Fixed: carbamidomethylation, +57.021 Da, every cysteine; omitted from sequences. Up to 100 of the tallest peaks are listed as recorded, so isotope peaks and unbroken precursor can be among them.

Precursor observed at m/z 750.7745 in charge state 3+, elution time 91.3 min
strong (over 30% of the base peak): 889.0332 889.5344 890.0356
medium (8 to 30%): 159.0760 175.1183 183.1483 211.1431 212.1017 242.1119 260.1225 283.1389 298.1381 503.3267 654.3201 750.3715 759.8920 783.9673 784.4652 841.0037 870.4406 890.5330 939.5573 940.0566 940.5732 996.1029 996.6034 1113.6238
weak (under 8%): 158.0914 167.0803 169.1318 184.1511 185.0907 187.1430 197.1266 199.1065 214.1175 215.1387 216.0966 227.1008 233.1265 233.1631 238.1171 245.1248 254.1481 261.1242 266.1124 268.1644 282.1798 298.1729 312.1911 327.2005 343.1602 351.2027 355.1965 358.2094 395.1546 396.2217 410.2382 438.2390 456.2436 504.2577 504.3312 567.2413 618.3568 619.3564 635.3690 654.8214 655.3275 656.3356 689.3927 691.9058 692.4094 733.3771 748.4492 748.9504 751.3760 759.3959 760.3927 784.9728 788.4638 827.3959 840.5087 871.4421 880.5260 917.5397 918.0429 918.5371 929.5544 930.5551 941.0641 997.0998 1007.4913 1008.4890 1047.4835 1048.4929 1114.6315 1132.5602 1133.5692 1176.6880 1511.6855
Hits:
- TGTLTPLALLRPVEVGGVTISR	99%
Modifications: none
Molecular formula: C100H176N28O30
Calculated mass: 2249.3107 Da
Error: -4.0 ppm
Bond coverage: 13 of 21
Protein: DNA ligase (ligA, A0A0K2GCN1)
Position in protein: 368-389
Protein's organism: Nitrospira moscoviensis
Neutral mass: 2249.302 Da
Order not shown by the fragments: T1-G2, P12-E14, G16-S21
Peak assignments: 158.0914 (y1-NH3), 159.0760 (b2), 169.1318 (internal PV-CO), 175.1183 (y1), 183.1483 (internal PL-CO), 184.1511 (internal PL-CO isotope), 187.1430 (internal TL-CO), 197.1266 (internal PV), 199.1065 (internal TP), 211.1431 (internal PL), 214.1175 (internal VGG), 215.1387 (internal TL), 242.1119 (b3-H2O), 245.1248 (y2-NH3), 260.1225 (b3), 261.1242 (b3 isotope), 282.1798 (internal PLA), 312.1911 (internal LTP), 343.1602 (internal EVGG), 355.1965 (b4-H2O), 358.2094 (y3-NH3), 456.2436 (b5-H2O), 635.3690 (y12++), 689.3927 (y7), 691.9058 (y13++), 692.4094 (y13++ isotope), 748.4492 (y14++), 748.9504 (y14++ isotope), 783.9673 (y15++), 784.4652 (y15++ isotope), 784.9728 (y15++ 2nd isotope), 788.4638 (y8), 840.5087 (y16++), 841.0037 (y16++ isotope), 880.5260 (y17-NH3++), 889.0332 (y17++), 889.5344 (y17++ isotope), 890.0356 (y17++ 2nd isotope), 890.5330 (y17++ 3rd isotope), 930.5551 (y18-H2O++), 939.5573 (y18++), 940.0566 (y18++ isotope), 996.1029 (y19++), 996.6034 (y19++ isotope), 997.0998 (y19++ 2nd isotope), 1113.6238 (y11), 1114.6315 (y11 isotope)

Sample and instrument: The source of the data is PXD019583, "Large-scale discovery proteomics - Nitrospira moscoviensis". The analysed material came from Nitrospira moscoviensis. Experimental condition: run type: fraction series; strain: M-1; genome: NZ_CP011801.1; material: cells; medium: NOB mineral salts medium with nitrite; setting: membrane bioreactor, steady state; extract: soluble protein fraction, high pH reversed-phase fractionated; fraction: high pH fraction 8. Protein digestion was performed with trypsin. Note that the instrument was Q Exactive.